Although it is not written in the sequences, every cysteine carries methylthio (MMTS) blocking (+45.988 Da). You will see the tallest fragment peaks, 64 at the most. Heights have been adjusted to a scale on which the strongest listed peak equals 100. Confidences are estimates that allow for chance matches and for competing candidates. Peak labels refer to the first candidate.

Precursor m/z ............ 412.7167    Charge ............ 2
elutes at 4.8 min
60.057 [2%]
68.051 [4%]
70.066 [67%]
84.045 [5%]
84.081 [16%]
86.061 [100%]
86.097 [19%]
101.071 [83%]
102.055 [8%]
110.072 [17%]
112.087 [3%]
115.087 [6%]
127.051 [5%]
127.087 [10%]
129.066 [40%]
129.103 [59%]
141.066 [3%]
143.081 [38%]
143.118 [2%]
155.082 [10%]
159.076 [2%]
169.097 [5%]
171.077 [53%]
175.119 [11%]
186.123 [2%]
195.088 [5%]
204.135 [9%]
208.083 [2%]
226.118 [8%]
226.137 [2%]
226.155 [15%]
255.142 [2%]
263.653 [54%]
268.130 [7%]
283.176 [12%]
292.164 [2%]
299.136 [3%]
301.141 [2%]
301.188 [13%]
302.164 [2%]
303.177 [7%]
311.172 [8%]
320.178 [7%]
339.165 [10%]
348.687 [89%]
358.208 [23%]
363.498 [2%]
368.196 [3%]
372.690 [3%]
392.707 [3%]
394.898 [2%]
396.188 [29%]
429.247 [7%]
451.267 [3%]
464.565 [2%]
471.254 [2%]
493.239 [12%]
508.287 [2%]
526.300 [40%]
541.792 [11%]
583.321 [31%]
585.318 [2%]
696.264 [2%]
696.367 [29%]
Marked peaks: Imm-P = 70.066; Imm-K-NH3 = 84.081; b2-H2O = 127.051; y2-H2O = 186.123; y2 = 204.135; int. GPA = 226.118; y6-NH3²⁺ = 255.142; y6²⁺ = 263.653; y3-H2O = 283.176; y7²⁺ = 292.164; b4 = 299.136; y3 = 301.188; int. SPGP = 339.165; y4 = 358.208; a5 = 368.196; b5 = 396.188; y5 = 429.247; int. PAGPK = 451.267; y6 = 526.300; y7 = 583.321
Best match: GSPGPAGPKG - 99%
Mods: none
Molecular formula: C35H57N11O12
Theoretical neutral mass: 823.4188 Da
Explained intensity: 33%
Protein match: Collagen alpha-1(I) chain (COL1A1, P02452)
Position in protein: 512-521
Taxon: Homo sapiens
Stretches of unproven order: G1-P3, K9-G10

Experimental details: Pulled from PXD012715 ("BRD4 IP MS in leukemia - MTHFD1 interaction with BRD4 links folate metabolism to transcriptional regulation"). Biological source: Homo sapiens. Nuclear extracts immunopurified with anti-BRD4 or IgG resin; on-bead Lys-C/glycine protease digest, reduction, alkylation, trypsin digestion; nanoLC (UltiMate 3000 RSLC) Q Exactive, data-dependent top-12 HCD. Sample details: material: nuclear extract of leukemia cells; treatment: IgG control pull-down; extract: BRD4 immunopurification, on-bead digest. The protease here was trypsin. The measurements used Q Exactive as the mass spectrometer and HCD for fragmentation.